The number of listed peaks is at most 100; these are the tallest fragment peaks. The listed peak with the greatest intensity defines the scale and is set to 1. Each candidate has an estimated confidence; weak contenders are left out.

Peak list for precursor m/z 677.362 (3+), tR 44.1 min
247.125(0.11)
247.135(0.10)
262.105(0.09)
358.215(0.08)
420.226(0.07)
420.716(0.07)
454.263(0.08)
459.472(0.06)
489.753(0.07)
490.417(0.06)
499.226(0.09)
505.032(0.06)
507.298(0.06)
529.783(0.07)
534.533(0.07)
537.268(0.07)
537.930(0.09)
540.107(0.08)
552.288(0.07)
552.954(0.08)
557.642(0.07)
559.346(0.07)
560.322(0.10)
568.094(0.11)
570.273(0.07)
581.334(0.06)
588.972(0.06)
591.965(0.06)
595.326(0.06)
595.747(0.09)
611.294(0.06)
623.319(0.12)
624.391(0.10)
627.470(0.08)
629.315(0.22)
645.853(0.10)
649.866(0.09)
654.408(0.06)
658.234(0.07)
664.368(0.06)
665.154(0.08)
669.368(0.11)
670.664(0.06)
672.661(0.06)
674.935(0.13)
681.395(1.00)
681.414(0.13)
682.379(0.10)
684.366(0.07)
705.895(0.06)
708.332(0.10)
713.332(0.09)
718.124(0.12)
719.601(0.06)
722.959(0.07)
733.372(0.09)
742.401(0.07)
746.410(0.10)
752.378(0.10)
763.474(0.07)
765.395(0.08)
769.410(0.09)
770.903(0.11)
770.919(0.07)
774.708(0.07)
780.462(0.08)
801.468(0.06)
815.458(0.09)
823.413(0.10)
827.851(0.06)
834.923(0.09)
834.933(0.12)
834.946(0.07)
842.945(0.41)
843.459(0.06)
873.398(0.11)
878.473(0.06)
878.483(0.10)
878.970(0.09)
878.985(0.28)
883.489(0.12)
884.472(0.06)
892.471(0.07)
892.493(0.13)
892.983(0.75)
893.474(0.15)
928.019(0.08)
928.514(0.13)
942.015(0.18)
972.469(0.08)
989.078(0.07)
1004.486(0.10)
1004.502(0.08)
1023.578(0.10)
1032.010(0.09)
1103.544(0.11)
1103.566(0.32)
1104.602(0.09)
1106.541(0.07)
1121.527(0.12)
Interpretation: EEKELLDFVPKLDQVVE
Confidence: 0.90
Mods: none
Intensity explained: 14%
Identified fragments: 552.288 b9++; 629.315 b5; 684.366 y6-H2O; 742.401 b6; 842.945 b14++; 892.471 b15++; 942.015 b16++; 1004.486 b8; 1103.566 b9

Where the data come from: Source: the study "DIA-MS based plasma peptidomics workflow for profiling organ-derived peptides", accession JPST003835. organism=Mus musculus. The sample: material: plasma; extract: endogenous peptide extract. No protease digestion was performed before the peptides were measured. The experiment used timsTOF HT as its mass spectrometer.